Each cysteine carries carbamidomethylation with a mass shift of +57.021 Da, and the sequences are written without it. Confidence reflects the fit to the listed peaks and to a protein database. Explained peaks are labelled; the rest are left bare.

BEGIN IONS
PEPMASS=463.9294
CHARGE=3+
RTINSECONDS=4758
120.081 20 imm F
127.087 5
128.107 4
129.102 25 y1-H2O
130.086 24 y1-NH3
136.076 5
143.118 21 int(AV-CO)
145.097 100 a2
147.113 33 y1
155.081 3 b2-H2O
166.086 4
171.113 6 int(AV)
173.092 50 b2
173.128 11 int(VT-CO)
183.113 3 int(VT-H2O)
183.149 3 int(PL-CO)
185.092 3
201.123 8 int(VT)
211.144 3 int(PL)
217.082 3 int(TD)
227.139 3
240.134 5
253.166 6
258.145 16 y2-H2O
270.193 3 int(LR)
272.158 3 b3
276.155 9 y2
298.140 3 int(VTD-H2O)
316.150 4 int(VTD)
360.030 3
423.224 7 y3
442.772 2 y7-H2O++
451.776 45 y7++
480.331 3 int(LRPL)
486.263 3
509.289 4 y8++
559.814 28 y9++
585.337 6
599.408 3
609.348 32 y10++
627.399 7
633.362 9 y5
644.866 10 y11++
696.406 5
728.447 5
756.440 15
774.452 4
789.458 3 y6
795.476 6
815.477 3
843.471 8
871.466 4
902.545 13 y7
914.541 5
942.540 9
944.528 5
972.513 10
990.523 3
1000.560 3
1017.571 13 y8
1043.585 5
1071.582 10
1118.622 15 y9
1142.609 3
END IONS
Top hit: TAVTDLRPLFEK
Posterior probability: 99%
Other contenders: none
Elemental formula: C63H104N16O19; Calculated mass: 1388.7664 Da; Precursor error: +0.0 ppm; Explained intensity: 77%; Cleavages seen: 10 of 11; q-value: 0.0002; Source protein: receptor protein serine/threonine kinase (GEV33_011131, A0A8J6L5D4); Precursor neutral mass: 1388.766 Da; Residues the ladder does not order: P8-L9

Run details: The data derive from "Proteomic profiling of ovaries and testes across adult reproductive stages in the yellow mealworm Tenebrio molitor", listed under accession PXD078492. Taxonomy: Tenebrio molitor. Recorded for this sample: material: ovary; time: 1 days post-eclosion. The peptides come from proteins digested with trypsin. Recorded with HCD fragmentation (instrument: Q Exactive HF).